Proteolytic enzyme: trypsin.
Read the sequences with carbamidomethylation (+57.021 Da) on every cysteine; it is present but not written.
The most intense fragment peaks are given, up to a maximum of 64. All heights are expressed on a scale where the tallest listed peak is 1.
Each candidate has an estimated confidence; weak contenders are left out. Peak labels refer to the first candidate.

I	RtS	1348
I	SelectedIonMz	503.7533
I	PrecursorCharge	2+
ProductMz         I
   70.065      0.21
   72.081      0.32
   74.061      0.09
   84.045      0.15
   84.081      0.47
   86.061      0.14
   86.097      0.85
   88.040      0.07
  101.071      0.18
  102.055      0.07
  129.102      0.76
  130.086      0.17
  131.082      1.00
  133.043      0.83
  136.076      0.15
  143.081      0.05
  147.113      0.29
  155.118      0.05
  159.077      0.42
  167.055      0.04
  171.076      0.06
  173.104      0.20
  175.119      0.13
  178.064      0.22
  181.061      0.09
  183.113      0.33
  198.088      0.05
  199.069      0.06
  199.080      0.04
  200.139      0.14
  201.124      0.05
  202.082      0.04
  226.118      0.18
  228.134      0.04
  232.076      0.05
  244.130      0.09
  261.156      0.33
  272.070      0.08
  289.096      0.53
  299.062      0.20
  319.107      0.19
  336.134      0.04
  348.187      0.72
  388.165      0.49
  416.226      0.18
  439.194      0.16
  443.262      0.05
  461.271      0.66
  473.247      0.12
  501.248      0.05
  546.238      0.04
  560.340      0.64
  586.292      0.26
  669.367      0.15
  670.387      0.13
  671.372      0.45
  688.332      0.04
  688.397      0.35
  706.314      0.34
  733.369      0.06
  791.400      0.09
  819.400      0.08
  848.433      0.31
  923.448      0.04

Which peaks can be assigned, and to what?
72.081 imm V, 84.045 imm Q-NH3, 84.081 imm K-NH3, 86.097 imm L/I, 101.071 imm Q, 129.102 y1-H2O, 130.086 y1-NH3, 131.082 a2, 133.043 imm C(cam), 147.113 y1, 159.077 b2, 183.113 int(LS-H2O), 200.139 int(QV-CO), 201.124 int(LS), 202.082 int(SN), 228.134 int(QV), 232.076 int(AC), 244.130 y2-NH3, 261.156 y2, 289.096 int(CQ), 319.107 b3, 348.187 y3, 388.165 int(CQV), 443.262 y4-H2O, 461.271 y4, 501.248 int(CQVL), 546.238 b5, 560.340 y5, 670.387 y6-H2O, 671.372 y6-NH3, 688.397 y6, 848.433 y7

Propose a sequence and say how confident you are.
1. SACQVLSNK [very high]

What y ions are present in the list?
y1, y2, y3, y4, y5, y6 and y7.